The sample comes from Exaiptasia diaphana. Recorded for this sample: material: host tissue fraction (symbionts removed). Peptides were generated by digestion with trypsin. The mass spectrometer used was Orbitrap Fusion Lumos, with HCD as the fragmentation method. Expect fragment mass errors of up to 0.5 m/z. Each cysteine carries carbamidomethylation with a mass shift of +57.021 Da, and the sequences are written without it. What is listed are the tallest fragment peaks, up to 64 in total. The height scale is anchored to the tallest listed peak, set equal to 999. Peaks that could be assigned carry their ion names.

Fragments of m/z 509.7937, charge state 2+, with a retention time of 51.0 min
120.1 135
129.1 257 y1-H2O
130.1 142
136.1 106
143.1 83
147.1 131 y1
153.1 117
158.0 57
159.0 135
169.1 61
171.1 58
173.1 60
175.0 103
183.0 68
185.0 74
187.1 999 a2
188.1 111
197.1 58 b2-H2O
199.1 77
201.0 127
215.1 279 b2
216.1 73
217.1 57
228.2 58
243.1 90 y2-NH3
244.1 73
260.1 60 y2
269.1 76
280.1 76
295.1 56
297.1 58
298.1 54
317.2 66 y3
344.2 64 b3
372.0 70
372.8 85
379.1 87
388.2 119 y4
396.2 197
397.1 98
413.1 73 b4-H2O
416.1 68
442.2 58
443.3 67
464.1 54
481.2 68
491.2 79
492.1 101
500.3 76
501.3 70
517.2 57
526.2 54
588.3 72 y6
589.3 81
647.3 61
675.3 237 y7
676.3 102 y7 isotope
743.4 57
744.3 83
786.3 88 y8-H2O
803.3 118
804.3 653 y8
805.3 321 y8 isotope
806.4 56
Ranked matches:
- TLESSIAGLK 0.99
Calculated mass: 1017.5706 Da
Error: +2.2 ppm
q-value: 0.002
Taxon: Exaiptasia diaphana
Residues whose order the peaks leave open: T1-L2, S5-I6